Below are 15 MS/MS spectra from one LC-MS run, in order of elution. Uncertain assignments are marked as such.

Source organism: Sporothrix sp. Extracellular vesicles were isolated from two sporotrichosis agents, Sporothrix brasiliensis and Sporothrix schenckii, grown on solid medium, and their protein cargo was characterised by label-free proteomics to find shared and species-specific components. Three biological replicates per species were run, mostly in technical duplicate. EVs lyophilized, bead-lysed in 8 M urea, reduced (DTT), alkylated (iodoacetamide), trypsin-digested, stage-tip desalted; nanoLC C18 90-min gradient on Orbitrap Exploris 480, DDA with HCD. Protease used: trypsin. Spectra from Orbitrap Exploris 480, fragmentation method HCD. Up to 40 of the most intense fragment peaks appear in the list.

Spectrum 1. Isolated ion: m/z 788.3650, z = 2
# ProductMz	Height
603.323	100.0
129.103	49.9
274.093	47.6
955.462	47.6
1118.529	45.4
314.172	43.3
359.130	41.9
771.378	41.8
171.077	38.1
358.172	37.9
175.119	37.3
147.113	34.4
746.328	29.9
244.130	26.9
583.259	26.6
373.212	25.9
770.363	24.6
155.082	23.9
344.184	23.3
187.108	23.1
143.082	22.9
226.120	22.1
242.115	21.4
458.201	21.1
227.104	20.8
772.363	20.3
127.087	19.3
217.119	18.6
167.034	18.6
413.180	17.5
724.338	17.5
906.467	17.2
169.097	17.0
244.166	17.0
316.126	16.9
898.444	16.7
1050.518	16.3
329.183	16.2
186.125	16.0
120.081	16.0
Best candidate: (carb)-SNNVYGPHQYPEK [fairly high]
Modifications: carbamylation on the N-terminus
Calculated monoisotopic mass: 1574.7114 Da
Marked peaks: 147.113 = y1 | 373.212 = y3 | 898.444 = y7 | 955.462 = y8 | 1118.529 = y9 | 359.130 = b3 | 458.201 = b4 | 129.103 = y1-H2O

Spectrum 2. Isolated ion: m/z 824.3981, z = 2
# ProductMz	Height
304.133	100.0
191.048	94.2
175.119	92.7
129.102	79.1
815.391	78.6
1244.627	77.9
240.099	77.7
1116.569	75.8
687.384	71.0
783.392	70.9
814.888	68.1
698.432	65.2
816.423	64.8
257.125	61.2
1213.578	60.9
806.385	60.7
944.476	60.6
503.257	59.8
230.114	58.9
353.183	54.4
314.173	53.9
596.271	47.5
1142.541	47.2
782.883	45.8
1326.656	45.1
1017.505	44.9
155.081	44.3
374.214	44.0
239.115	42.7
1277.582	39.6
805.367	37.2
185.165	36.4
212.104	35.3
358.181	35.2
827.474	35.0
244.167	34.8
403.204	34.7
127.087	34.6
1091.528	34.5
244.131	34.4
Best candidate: QQLADM(ox)QEALEQAR via the M+1 peak [high]
Modifications: oxidation on M6
Calculated monoisotopic mass: 1645.7730 Da
Marked peaks: 175.119 = y1 | 374.214 = y3 | 503.257 = y4 | 687.384 = y6 | 816.423 = y7 | 944.476 = y8 | 1091.528 = y9 | 1277.582 = y11 | 257.125 = b2 | 1142.541 = y10-CH4SO | 1213.578 = y11-CH4SO | 239.115 = b2-H2O | 240.099 = b2-NH3 | 353.183 = b3-NH3 | 814.888 = parent-H2O++ | 815.391 = parent-NH3++ | 314.173 = int(EAL)

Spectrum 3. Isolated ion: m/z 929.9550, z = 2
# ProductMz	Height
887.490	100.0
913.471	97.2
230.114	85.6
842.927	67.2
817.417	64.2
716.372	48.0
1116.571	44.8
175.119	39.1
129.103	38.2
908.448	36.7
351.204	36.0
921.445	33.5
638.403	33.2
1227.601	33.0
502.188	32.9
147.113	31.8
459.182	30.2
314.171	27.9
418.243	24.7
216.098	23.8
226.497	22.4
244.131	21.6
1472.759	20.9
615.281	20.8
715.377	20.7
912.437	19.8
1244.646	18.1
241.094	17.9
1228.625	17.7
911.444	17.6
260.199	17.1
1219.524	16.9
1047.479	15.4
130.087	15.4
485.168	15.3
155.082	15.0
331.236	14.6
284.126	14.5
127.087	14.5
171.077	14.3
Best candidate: (carb)-SQQDIQGNKPMEEALK [medium]
Marked peaks: 147.113 = y1 | 260.199 = y2 | 331.236 = y3 | 817.417 = y7 | 1116.571 = y10 | 1244.646 = y11 | 1472.759 = y13 | 502.188 = b4 | 615.281 = b5 | 129.103 = y1-H2O | 130.087 = y1-NH3 | 1227.601 = y11-NH3 | 241.094 = b2-H2O | 485.168 = b4-NH3 | 921.445 = parent-NH3++ | 314.171 = int(EAL)

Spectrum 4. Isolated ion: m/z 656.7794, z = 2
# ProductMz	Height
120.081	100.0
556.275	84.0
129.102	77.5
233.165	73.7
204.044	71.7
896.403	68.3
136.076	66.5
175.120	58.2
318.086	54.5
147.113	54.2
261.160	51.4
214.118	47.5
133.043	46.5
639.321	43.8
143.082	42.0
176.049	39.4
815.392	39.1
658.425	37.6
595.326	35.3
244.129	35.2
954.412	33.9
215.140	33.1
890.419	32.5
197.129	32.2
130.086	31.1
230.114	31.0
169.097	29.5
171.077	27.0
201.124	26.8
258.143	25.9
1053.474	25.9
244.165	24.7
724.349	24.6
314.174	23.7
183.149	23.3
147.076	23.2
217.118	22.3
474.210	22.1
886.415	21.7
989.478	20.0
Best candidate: (carb)-C(cam)NVGDYADVEK [fairly high]
Modifications: carbamylation on the N-terminus and carbamidomethylation on C1
Calculated monoisotopic mass: 1311.5401 Da
From protein: L-xylulose reductase (LXR1, A0ABP0DFE1)
Marked peaks: 147.113 = y1 | 724.349 = y6 | 896.403 = y8 | 204.044 = b1 | 318.086 = b2 | 129.102 = y1-H2O | 130.086 = y1-NH3 | 258.143 = y2-H2O | 176.049 = a1 | 133.043 = imm(C(cam)) | 136.076 = imm(Y)

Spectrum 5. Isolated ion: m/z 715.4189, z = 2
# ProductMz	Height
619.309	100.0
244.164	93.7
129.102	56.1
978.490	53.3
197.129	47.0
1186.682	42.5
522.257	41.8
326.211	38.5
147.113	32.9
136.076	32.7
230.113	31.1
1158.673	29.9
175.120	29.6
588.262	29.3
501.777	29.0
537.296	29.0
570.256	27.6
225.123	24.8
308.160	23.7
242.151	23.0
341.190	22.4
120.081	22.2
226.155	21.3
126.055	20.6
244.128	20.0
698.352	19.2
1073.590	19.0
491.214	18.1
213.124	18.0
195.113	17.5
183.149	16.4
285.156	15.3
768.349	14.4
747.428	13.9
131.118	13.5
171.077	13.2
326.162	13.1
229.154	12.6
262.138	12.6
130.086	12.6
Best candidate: no reliable match

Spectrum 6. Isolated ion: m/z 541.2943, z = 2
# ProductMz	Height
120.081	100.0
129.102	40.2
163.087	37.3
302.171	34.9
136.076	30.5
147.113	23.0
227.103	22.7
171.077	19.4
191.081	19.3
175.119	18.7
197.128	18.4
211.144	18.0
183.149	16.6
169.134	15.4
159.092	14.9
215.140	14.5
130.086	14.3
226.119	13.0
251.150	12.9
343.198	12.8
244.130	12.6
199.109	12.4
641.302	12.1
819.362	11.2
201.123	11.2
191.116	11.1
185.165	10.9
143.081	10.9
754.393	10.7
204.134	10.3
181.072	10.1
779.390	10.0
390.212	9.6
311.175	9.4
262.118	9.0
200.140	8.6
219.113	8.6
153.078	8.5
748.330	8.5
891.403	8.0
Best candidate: unidentified

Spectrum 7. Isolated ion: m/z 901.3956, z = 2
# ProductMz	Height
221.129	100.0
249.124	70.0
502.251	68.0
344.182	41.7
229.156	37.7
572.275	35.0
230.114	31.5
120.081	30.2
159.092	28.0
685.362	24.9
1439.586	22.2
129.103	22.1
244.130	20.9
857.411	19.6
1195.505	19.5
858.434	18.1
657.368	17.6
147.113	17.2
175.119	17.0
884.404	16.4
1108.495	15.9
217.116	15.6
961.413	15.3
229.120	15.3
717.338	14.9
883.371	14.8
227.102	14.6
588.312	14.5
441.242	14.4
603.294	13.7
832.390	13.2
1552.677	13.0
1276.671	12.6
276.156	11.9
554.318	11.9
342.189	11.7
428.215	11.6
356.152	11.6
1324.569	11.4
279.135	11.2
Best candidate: TFLDESFEDNTPEEK via the M+1 peak [high]
Modifications: none
Calculated monoisotopic mass: 1799.7738 Da
From protein: Xpg i-region protein (SEUCBS140593_003652, A0ABP0BGH0)
Marked peaks: 147.113 = y1 | 276.156 = y2 | 502.251 = y4 | 603.294 = y5 | 717.338 = y6 | 961.413 = y8 | 1108.495 = y9 | 1195.505 = y10 | 1324.569 = y11 | 1439.586 = y12 | 1552.677 = y13 | 249.124 = b2 | 129.103 = y1-H2O | 221.129 = a2 | 227.102 = int(PE) | 229.120 = int(LD) | 120.081 = imm(F)

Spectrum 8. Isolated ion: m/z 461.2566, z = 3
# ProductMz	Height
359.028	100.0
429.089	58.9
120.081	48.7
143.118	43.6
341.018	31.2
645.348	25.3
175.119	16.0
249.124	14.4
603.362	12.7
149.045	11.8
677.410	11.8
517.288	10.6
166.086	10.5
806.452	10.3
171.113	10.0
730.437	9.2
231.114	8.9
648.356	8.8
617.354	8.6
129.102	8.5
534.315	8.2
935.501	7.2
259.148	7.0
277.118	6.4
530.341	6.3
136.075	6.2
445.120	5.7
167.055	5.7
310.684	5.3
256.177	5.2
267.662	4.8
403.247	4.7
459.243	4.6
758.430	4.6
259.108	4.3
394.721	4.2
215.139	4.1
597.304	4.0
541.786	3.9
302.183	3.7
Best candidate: unknown

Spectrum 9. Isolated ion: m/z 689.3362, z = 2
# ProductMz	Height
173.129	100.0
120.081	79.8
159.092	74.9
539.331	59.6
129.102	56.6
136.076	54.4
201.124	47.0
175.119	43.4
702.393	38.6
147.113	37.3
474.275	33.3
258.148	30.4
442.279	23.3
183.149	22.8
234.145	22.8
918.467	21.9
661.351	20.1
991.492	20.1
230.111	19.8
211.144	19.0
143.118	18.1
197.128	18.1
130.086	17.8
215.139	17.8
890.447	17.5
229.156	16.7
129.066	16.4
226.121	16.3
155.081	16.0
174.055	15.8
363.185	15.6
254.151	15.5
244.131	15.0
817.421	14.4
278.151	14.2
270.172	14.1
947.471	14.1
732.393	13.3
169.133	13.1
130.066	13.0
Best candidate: GAAWTWETPVMK via the M+1 peak [fairly high]
Modifications: none
Calculated monoisotopic mass: 1375.6595 Da
Marked peaks: 147.113 = y1 | 278.151 = y2 | 474.275 = y4 | 890.447 = y7 | 991.492 = y8 | 129.066 = b2 | 129.102 = y1-H2O | 130.086 = y1-NH3 | 159.092 = imm(W)

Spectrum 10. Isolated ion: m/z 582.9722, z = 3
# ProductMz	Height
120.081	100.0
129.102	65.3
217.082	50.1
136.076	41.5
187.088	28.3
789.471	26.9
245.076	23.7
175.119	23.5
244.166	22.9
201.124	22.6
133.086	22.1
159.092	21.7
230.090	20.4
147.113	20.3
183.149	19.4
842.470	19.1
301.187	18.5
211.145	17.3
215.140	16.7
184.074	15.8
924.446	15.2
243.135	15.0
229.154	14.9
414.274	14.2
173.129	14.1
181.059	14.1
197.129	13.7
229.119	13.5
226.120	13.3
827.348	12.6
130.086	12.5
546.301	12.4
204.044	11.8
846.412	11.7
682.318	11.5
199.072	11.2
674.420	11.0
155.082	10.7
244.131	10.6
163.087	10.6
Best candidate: EDDKIEDLNFLIGPK via the M+1 peak [fairly high]
Modifications: none
Calculated monoisotopic mass: 1744.8883 Da
Marked peaks: 147.113 = y1 | 244.166 = y2 | 301.187 = y3 | 414.274 = y4 | 674.420 = y6 | 245.076 = b2 | 129.102 = y1-H2O | 130.086 = y1-NH3 | 827.348 = b7-H2O | 217.082 = a2 | 120.081 = imm(F)

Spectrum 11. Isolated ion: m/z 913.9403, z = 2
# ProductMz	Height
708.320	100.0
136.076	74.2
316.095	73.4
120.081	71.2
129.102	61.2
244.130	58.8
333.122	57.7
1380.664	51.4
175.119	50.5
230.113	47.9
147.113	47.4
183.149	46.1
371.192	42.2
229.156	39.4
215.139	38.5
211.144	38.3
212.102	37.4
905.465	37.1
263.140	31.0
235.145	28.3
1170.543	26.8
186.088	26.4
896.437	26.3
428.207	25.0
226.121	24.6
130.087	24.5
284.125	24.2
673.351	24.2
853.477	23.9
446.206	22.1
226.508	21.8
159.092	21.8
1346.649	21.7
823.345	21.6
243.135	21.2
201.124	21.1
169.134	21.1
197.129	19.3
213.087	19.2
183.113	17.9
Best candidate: QGM(ox)LPLTFVDPADYDK via the M+1 peak [fairly high]
Modifications: oxidation on M3
Calculated monoisotopic mass: 1824.8604 Da
From protein: Aconitate hydratase, mitochondrial (ACO1, A0ABP0BPQ0)
Marked peaks: 147.113 = y1 | 708.320 = y6 | 823.345 = y7 | 1170.543 = y10 | 1380.664 = y12 | 186.088 = b2 | 333.122 = b3 | 446.206 = b4 | 129.102 = y1-H2O | 130.087 = y1-NH3 | 244.130 = y2-H2O | 316.095 = b3-NH3 | 183.149 = int(LP-CO) | 197.129 = int(LT-H2O) | 211.144 = int(LP) | 213.087 = int(DP) | 215.139 = int(LT) | 284.125 = int(DPA) | 673.351 = int(PLTFVD) | 120.081 = imm(F) | 136.076 = imm(Y)

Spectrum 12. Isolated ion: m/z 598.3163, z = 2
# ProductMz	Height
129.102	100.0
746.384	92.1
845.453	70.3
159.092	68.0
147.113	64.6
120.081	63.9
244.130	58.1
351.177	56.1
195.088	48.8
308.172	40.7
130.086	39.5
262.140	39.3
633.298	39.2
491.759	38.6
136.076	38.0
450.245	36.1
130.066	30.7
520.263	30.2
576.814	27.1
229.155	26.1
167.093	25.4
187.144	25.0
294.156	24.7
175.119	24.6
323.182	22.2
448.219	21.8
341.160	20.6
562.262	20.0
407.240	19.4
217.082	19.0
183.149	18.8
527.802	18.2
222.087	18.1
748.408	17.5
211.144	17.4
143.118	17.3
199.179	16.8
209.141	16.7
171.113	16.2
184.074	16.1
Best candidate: (carb)-IGHVLANWDK [fairly high]
Modifications: carbamylation on the N-terminus
Calculated monoisotopic mass: 1194.6146 Da
From protein: Beta subunit of fatty acid synthetase (FAS1_2, A0ABP0B1J6)
Marked peaks: 147.113 = y1 | 262.140 = y2 | 448.219 = y3 | 562.262 = y4 | 633.298 = y5 | 746.384 = y6 | 845.453 = y7 | 491.759 = y8++ | 351.177 = b3 | 450.245 = b4 | 748.408 = b7 | 130.086 = y1-NH3 | 244.130 = y2-H2O | 129.102 = a1 | 323.182 = a3 | 167.093 = int(GH-CO) | 195.088 = int(GH) | 294.156 = int(GHV) | 407.240 = int(GHVL) | 159.092 = imm(W)

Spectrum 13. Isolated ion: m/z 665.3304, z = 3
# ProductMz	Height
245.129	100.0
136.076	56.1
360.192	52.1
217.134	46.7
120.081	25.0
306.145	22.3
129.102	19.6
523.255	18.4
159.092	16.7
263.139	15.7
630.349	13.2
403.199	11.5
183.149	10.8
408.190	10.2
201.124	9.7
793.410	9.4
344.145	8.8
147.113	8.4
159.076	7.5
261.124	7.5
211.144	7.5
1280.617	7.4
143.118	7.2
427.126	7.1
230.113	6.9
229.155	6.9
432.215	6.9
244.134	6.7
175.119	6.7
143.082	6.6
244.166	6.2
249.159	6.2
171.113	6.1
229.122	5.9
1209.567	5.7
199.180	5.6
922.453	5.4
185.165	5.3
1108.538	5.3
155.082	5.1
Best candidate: TGLDDLVATWEYPEKEK [high]
Modifications: none
Calculated monoisotopic mass: 1992.9680 Da
Marked peaks: 147.113 = y1 | 630.349 = y5 | 793.410 = y6 | 922.453 = y7 | 1108.538 = y8 | 1280.617 = y10 | 159.076 = b2 | 129.102 = y1-H2O | 244.166 = a3 | 344.145 = int(LDD) | 136.076 = imm(Y) | 159.092 = imm(W)

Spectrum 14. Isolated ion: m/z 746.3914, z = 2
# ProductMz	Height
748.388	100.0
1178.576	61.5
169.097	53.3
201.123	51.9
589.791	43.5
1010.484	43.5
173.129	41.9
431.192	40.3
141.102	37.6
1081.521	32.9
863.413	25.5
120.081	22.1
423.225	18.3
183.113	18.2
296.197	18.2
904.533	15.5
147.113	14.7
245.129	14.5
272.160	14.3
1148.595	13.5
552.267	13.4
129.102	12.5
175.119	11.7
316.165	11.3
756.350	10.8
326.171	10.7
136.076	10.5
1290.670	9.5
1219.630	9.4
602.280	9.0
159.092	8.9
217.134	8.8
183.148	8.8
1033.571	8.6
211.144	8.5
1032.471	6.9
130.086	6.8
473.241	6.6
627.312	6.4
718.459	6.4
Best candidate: SLAADEGELALFVR via the M+1 peak [fairly high]
Modifications: none
Calculated monoisotopic mass: 1489.7777 Da
From protein: rRNA-processing protein utp21 (UTP21, A0ABP0B1C4)
Marked peaks: 175.119 = y1 | 718.459 = y6 | 904.533 = y8 | 1033.571 = y9 | 1148.595 = y10 | 1219.630 = y11 | 1290.670 = y12 | 201.123 = b2 | 272.160 = b3 | 183.113 = b2-H2O | 173.129 = a2 | 120.081 = imm(F)

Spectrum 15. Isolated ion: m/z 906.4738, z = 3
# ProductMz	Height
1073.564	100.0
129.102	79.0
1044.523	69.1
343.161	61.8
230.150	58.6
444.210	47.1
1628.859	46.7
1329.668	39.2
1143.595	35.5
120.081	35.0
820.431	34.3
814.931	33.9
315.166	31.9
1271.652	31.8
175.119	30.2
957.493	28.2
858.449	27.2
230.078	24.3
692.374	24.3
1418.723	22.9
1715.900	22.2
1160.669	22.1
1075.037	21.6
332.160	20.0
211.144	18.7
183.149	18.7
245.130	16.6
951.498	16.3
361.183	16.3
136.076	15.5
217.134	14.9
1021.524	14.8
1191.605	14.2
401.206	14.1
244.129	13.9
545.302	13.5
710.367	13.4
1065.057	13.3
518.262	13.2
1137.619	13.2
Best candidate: (carb)-ADLTKPFSVSPLFQVSHQFALGER [fairly high]
Modifications: carbamylation on the N-terminus
Calculated monoisotopic mass: 2716.3973 Da
Marked peaks: 175.119 = y1 | 361.183 = y3 | 545.302 = y5 | 692.374 = y6 | 820.431 = y7 | 957.493 = y8 | 1044.523 = y9 | 1143.595 = y10 | 1271.652 = y11 | 1418.723 = y12 | 1628.859 = y14 | 814.931 = y14++ | 1715.900 = y15 | 858.449 = y15++ | 951.498 = y17++ | 1073.564 = y19++ | 230.078 = b2 | 343.161 = b3 | 444.210 = b4 | 1065.057 = y19-NH3++ | 315.166 = a3 | 183.149 = int(PL-CO) | 211.144 = int(PL) | 217.134 = int(PF-CO) | 230.150 = int(TK) | 245.130 = int(PF) | 332.160 = int(PFS) | 518.262 = int(PFSVS) | 120.081 = imm(F)